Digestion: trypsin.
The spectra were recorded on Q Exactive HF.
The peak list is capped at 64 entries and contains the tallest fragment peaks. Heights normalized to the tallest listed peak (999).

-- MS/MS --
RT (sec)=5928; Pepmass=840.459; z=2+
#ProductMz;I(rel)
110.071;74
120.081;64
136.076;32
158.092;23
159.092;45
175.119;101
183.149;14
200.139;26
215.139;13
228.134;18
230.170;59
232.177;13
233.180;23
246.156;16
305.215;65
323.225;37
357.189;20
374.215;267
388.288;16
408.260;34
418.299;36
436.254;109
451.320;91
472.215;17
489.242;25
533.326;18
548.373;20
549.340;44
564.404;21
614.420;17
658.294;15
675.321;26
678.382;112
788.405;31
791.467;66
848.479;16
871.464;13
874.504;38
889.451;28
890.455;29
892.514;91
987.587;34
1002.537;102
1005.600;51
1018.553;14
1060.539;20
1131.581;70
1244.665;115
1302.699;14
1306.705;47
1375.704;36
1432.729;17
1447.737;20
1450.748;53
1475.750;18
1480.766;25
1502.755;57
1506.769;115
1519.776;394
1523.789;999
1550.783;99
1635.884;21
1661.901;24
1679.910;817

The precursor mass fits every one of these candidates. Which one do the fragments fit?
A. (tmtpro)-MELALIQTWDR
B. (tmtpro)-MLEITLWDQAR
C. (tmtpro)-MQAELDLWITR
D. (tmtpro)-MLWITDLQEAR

B: (tmtpro)-MLEITLWDQAR. Matched b and y ions stand at 5 for A, 17 for B, 3 for C and 6 for D.

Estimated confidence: 99%
Labelled peaks: 158.092 is y1-NH3, 159.092 is Imm-W, 175.119 is y1, 246.156 is y2, 305.215 is tag ion, 357.189 is y3-NH3, 374.215 is y3, 408.260 is a1, 436.254 is b1, 472.215 is y4-NH3, 489.242 is y4, 549.340 is b2, 658.294 is y5-NH3, 675.321 is y5, 678.382 is b3, 788.405 is y6, 791.467 is b4, 874.504 is b5-H2O, 889.451 is y7, 890.455 is y7 isotope, 892.514 is b5, 987.587 is b6-H2O, 1002.537 is y8, 1005.600 is b6, 1131.581 is y9, 1244.665 is y10, 1306.705 is b8, 1679.910 is prec